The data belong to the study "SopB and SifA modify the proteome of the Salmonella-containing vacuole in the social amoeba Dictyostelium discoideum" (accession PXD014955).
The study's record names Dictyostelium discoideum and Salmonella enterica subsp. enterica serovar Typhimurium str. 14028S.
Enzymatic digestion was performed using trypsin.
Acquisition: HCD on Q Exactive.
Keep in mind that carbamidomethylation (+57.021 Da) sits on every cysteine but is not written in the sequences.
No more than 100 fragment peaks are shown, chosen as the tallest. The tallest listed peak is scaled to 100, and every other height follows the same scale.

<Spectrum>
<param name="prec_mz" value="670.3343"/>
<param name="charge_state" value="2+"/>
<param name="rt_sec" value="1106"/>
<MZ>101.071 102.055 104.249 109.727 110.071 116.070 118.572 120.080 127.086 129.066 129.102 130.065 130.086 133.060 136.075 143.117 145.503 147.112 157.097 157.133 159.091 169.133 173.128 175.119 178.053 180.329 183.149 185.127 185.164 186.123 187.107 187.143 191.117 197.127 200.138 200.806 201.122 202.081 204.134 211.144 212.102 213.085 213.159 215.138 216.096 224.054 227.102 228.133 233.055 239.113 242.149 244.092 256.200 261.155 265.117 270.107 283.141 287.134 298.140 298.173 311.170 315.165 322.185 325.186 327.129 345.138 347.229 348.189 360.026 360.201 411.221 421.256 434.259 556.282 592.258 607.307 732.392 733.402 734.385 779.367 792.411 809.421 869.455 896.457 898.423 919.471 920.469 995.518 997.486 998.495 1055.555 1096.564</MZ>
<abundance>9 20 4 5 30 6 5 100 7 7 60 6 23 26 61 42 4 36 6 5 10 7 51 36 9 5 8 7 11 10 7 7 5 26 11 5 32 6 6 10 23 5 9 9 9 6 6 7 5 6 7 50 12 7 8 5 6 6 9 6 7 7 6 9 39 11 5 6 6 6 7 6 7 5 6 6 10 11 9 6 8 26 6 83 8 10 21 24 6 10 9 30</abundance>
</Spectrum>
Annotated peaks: [(175.119, "y1 +R"), (322.185, "y2 +F"), (421.256, "y3 +V"), (809.421, "y6 +GLW[+31.9898]"), (896.457, "y7 +S"), (995.518, "y8 +V"), (1096.564, "y9 +T"), (244.092, "b2 +DQ"), (345.138, "b3 +T"), (792.411, "y6-NH3"), (327.129, "b3-H2O"), (216.096, "a2"), (101.071, "imm(Q)"), (120.080, "imm(F)"), (159.091, "imm(W)")]
What it could be:
* DQTVSGLW[+31.9898]VFR (85%)
* another sequence or form (15%)
PTMs: dioxidation on W8; Elemental formula: C60H90N16O19; Calculated mass: 1338.6568 Da; Explained intensity: 33%; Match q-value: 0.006; Species: Dictyostelium discoideum; Neutral mass: 1338.654 Da